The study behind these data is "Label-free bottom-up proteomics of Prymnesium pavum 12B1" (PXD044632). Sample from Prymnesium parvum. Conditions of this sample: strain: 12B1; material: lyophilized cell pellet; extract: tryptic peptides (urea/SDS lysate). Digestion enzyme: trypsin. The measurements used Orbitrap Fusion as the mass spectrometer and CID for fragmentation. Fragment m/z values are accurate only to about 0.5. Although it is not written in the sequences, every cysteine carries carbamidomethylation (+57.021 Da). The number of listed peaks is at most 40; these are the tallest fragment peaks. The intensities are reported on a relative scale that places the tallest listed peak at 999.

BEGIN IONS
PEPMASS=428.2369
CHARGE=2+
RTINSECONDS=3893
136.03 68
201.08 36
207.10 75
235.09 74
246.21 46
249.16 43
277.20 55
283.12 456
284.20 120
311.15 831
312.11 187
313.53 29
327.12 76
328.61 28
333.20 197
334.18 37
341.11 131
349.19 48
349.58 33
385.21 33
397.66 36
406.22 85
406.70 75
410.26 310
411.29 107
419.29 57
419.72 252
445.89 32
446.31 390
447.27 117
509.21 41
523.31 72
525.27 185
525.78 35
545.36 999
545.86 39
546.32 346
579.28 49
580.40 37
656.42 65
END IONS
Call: YFVLSAR (prob. 0.99)
Modified residues: none | Intensity explained: 60% | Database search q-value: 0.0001 | Protein match: Calmodulin (AB1Y20_001329, A0AB34KD48) | Location: 1365-1371 | Neutral mass: 854.459 Da
Marked peaks: 246.21 -> y2; 283.12 -> a2; 311.15 -> b2; 333.20 -> y3; 410.26 -> b3; 411.29 -> b3 13C; 419.29 -> p-18^2+; 446.31 -> y4; 447.27 -> y4 13C; 523.31 -> b4; 545.36 -> y5